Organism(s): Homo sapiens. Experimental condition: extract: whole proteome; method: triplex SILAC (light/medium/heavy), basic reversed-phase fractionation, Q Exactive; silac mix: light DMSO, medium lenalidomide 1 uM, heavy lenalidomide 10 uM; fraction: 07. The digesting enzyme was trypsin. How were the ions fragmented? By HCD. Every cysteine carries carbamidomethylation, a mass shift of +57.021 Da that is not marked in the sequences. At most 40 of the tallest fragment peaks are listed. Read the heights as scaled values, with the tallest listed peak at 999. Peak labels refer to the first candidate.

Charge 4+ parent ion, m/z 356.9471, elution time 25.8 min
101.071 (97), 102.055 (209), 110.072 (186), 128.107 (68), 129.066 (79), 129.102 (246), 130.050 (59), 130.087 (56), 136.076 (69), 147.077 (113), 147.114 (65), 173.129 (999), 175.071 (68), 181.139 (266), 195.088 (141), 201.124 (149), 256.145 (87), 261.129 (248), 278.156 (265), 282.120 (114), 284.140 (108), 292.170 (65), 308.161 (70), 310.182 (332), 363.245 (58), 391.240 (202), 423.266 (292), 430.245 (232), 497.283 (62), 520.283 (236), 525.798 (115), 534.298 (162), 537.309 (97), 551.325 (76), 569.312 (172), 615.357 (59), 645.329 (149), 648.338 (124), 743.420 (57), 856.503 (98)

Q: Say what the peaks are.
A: 173.129 (a(2)); 129.102 (y(1)-H2O); 430.245 (y(3)); 110.072 (immonium H); 569.312 (y(10)^2+); 201.124 (b(2)); 525.798 (y(9)^2+); 282.120 (internal SGH); 856.503 (y(7)); 101.071 (immonium Q); 147.114 (y(1)); 497.283 (y(8)^2+); 615.357 (y(5)); 743.420 (y(6)); 130.087 (y(1)-NH3)

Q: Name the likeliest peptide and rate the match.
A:
1. SLSSGHLQGKPWK: 0.99